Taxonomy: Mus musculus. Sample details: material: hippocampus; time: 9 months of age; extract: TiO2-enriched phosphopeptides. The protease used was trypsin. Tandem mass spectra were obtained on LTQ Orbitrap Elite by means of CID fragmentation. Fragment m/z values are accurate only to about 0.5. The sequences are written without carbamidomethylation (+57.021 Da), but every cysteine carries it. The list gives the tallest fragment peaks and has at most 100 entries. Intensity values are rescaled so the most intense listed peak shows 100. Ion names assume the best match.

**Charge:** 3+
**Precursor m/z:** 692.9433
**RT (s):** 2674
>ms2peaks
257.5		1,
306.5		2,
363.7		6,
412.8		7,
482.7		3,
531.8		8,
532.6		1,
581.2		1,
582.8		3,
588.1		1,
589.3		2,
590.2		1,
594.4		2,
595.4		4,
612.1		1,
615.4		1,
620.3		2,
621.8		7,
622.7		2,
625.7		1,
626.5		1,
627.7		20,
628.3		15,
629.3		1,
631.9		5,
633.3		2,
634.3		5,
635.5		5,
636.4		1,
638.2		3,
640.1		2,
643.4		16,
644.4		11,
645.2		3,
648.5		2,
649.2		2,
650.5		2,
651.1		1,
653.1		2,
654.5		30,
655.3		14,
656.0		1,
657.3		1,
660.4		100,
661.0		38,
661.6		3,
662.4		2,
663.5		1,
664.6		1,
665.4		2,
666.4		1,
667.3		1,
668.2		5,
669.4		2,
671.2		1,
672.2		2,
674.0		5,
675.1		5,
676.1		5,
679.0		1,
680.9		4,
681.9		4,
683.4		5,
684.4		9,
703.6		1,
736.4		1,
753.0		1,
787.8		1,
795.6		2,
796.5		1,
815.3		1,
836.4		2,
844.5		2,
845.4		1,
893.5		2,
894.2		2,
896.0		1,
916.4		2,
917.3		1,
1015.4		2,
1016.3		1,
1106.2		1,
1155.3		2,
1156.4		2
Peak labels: [(363.7, "y7-H3PO4(2+)"), (412.8, "y7(2+)"), (482.7, "y9-H3PO4(2+)"), (531.8, "y9(2+)"), (582.8, "y11-H3PO4(2+)"), (627.7, "b10(2+)"), (631.9, "y11(2+)"), (660.4, "prec-H3PO4(3+)"), (668.2, "b5-H2O"), (669.4, "b5-H2O 13C"), (684.4, "b12-H3PO4(2+)"), (893.5, "y15(2+)")]
Assignment: YKNS[+79.9663]LETVGT[+79.9663]PDS[+79.9663]GRGR (prob. 0.95)
Elemental formula: C76H128N25O37P3 | Cleavages seen: 4 of 16 | From protein: Synaptotagmin-7 (Syt7, Q9R0N7) | Position in protein: 49-65 | Species: Mus musculus | Neutral mass: 2075.808 Da | Order not fixed by the main ion series: Y1-K2, N3-E6, T7-V8, G9-T10, P11-R17